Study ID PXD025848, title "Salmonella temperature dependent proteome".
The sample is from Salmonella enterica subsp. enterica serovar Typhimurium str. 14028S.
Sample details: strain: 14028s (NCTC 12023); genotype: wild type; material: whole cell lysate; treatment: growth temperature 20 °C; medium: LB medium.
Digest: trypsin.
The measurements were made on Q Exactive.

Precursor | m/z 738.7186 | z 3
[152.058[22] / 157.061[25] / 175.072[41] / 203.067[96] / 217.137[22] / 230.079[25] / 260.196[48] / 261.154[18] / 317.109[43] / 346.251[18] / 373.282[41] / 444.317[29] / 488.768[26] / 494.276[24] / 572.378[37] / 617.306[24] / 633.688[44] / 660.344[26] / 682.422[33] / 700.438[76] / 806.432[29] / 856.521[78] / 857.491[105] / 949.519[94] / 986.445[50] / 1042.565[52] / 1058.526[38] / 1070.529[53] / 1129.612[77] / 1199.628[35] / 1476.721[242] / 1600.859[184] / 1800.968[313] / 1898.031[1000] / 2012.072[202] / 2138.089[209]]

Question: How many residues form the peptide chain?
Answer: 21 residues.

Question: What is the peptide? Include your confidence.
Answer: SDNPSITRDVSGEGVQQALLK (firm)

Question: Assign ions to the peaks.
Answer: {"y2": 260.196, "y3": 373.282, "y4": 444.317, "y5": 572.378, "y6": 700.438, "y8": 856.521, "y11": 1129.612, "y15": 1600.859, "y16++": 857.491, "y17": 1800.968, "y18": 1898.031, "y18++": 949.519, "y19": 2012.072, "b2": 203.067, "b3": 317.109, "b9": 986.445, "a2": 175.072, "DN internal": 230.079}

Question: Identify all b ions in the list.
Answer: b2, b3 and b9.

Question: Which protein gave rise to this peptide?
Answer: ATP-dependent Clp protease ATP-binding subunit ClpX (clpX, Q8ZRC0, Salmonella typhimurium), residues 193 to 213; number of other genes with the same peptide: 3.

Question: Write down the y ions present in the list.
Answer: y2, y3, y4, y5, y6, y8, y11, y15, y16, y17, y18 and y19.

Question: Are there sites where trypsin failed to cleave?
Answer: n = 1; after R8.